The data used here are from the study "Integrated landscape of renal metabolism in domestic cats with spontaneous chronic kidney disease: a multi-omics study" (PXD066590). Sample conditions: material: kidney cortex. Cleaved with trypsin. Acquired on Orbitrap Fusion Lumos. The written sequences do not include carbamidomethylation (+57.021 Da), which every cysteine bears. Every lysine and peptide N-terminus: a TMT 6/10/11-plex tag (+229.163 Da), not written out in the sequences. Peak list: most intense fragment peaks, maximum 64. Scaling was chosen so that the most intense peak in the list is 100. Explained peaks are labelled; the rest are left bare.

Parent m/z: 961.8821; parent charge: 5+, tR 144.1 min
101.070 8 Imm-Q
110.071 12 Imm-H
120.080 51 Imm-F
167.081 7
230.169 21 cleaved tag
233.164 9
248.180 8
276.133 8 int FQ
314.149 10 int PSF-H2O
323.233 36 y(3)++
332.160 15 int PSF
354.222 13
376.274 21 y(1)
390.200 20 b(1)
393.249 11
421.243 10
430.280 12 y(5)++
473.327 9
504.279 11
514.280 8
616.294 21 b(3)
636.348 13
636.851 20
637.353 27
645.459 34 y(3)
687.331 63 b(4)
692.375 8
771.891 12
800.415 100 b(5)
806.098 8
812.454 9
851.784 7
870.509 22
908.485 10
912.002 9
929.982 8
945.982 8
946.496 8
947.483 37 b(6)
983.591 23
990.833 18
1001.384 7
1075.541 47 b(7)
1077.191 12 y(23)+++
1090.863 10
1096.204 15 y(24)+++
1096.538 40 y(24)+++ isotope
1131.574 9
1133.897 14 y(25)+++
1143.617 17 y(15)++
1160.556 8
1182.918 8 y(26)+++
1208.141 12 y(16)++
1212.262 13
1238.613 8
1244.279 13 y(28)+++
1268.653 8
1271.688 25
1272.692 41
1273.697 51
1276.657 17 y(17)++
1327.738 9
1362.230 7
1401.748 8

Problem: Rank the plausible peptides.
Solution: CPEALFQPSFLGMESCGIHETTFNSIMKCDVDIRK
P(correct): 99%
Other candidates: none close

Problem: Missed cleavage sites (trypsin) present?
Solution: 2 found, after K28 and R34.